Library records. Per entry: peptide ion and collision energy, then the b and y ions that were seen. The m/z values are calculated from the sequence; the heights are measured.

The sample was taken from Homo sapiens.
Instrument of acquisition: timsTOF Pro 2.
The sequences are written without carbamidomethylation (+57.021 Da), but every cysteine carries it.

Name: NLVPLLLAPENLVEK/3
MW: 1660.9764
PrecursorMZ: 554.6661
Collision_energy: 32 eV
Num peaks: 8
327.203 972 b3
414.727 651 y7++
450.245 999 y8++
537.340 326 b5
602.351 410 y5
650.424 589 b6
731.393 437 y6
828.446 539 y7

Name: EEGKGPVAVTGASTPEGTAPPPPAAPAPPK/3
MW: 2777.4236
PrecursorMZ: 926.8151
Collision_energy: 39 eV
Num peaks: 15
509.308 384 y5
520.300 999 y11++
555.819 400 y12++
580.345 359 y6
747.901 454 y16++
748.435 35 y8
755.873 555 b16++
798.425 422 y17++
845.488 277 y9
870.426 599 b19++
905.970 662 y20++
942.541 350 y10
1039.594 66 y11
1110.631 246 y12
1268.700 217 y14

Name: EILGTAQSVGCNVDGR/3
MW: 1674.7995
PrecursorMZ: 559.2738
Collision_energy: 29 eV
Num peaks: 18
347.167 608 y3
356.218 408 b3
360.658 663 y6++
438.703 905 y8++
446.236 999 y4
560.279 523 y5
585.324 446 b6
660.802 608 y13++
713.383 361 b7
717.344 561 y14++
720.309 599 y6
777.331 803 y7
876.399 319 y8
899.483 404 b9
956.505 349 b10
963.431 302 y9
1091.490 217 y10
1162.527 395 y11

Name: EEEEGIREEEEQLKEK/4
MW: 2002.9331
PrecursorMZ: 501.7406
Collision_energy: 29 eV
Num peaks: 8
452.243 999 y7++
517.178 687 b4
517.334 908 y4
645.393 517 y5
659.336 772 y10++
774.436 659 y6
972.427 471 b8
1101.469 800 b9

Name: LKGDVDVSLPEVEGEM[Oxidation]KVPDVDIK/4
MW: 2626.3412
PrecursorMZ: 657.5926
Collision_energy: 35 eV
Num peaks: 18
260.197 656 y2
375.224 37 y3
393.224 421 y7++
474.292 440 y4
513.303 362 b5
530.789 798 y9++
589.319 574 y5
623.821 466 y11++
628.330 395 b6
686.372 779 y6
688.342 593 y12++
727.398 160 b7
737.877 466 y13++
785.440 589 y7
814.430 999 b8
850.924 451 y15++
927.515 500 b9
1603.788 239 y14

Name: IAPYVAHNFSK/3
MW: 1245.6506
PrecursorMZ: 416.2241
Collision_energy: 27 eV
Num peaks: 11
352.180 266 y6++
381.213 295 y3
401.714 471 y7++
483.246 438 y8++
495.256 775 y4
531.772 521 y9++
567.291 332 y10++
632.315 907 y5
703.352 647 y6
802.421 999 y7
965.484 913 y8

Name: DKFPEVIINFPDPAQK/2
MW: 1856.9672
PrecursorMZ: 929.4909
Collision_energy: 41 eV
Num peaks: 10
391.198 999 b3
443.261 484 y4
655.341 590 y6
716.361 141 b6
802.409 565 y7
916.452 439 y8
942.529 772 b8
1142.620 469 y10
1241.689 605 y11
1467.784 257 y13

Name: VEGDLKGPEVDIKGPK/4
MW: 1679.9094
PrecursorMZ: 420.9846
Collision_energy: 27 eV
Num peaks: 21
301.187 999 y3
378.734 351 y7++
401.167 312 b4
429.282 265 y4
443.256 224 y8++
463.235 275 b9++
491.782 440 y9++
542.366 347 y5
584.340 255 y11++
640.882 291 y12++
642.346 212 b6
657.393 520 y6
698.396 218 y13++
699.367 235 b7
726.906 249 y14++
756.461 626 y7
796.420 135 b8
885.504 306 y8
925.463 198 b9
1039.578 190 y10
1139.558 98 b11

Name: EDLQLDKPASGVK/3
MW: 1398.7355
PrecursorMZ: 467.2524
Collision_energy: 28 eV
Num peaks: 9
390.235 496 y4
457.769 435 y9++
461.272 390 y5
521.798 728 y10++
558.325 999 y6
578.340 583 y11++
686.420 335 y7
801.446 97 y8
914.531 322 y9

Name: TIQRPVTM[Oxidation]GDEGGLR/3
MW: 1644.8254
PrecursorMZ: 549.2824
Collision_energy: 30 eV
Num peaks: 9
343.198 162 b3
402.246 672 y4
574.274 850 y11++
646.315 357 y6
652.325 904 y12++
703.337 999 y7
716.354 725 y13++
736.364 311 b14++
850.372 514 y8

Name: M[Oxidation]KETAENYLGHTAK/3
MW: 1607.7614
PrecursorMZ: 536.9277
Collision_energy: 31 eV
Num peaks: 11
506.228 622 b4
513.278 999 y5
552.278 581 y10++
577.263 454 b10++
577.265 495 b5
626.362 459 y6
667.323 561 y12++
706.308 528 b6
789.425 590 y7
820.351 348 b7
903.468 205 y8